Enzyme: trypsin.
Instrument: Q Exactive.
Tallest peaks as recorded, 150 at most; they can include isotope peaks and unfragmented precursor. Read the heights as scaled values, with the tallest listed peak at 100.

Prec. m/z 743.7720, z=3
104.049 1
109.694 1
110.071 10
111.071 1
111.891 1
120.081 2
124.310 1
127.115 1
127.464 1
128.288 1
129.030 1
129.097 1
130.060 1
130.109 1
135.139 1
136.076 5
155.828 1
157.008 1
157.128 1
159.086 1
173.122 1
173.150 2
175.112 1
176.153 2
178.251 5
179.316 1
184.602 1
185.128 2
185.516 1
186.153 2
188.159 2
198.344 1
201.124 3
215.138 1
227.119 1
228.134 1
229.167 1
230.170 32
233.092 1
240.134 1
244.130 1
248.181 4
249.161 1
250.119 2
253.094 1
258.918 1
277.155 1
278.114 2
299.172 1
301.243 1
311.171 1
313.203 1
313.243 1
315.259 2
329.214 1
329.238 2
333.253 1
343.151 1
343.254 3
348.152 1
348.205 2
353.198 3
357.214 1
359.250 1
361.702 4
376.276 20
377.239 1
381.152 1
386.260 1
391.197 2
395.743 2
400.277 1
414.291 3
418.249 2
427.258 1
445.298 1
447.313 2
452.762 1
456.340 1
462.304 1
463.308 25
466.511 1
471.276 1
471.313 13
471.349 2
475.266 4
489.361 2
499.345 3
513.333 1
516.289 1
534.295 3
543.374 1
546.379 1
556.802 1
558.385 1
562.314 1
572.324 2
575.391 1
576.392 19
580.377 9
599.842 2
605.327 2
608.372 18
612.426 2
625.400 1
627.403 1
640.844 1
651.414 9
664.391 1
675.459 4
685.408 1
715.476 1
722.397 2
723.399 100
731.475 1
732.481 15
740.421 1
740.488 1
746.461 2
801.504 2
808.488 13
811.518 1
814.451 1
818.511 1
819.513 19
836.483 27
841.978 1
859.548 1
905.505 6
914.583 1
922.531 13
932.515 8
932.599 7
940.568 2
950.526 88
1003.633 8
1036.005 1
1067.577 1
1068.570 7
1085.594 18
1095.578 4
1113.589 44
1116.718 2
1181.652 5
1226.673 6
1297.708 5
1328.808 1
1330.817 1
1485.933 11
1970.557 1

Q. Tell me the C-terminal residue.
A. Lysine (K).

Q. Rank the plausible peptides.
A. (tmt)-LAGHDINYLALSGVLSK(tmt)
Posterior probability: 0.99

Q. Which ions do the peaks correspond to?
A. {"110.07": "imm(H)", "136.08": "imm(Y)", "185.13": "LA internal", "201.12": "LS internal", "228.13": "IN internal", "230.17": "cleaved tag", "244.13": "SGV internal", "249.16": "YL-CO internal", "250.12": "NY-CO internal", "253.09": "HD internal", "277.16": "YL internal", "278.11": "NY internal", "315.26": "a1+", "343.25": "b1+", "353.20": "b5-H2O++", "357.21": "LSGV internal", "359.25": "y1-NH3+", "376.28": "y1+", "381.15": "AGHD internal", "391.20": "INY internal", "414.29": "b2+", "445.30": "y2-H2O+", "463.31": "y2+", "471.31": "b3+", "558.39": "y3-H2O+", "576.39": "y3+", "580.38": "a4+", "605.33": "b9-NH3++", "608.37": "b4+", "640.84": "b10-NH3++", "675.46": "y4+", "723.40": "b5+", "732.48": "y5+", "801.50": "y6-H2O+", "808.49": "a6+", "819.51": "y6+", "836.48": "b6+", "914.58": "y7-H2O+", "922.53": "a7+", "932.52": "b7-H2O+", "932.60": "y7+", "950.53": "b7+", "1003.63": "y8+", "1085.59": "a8+", "1095.58": "b8-H2O+", "1113.59": "b8+", "1116.72": "y9+", "1226.67": "b9+", "1297.71": "b10+"}

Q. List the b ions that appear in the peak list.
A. b1, b2, b3, b4, b5, b6, b7, b8, b9 and b10.

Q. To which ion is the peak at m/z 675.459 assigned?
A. m/z 675.459 corresponds to y4+, i.e. the last 4 residues (VLSK), charge 1+.

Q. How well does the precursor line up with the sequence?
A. The m/z calculates to 743.7718, so the error is +0.3 ppm.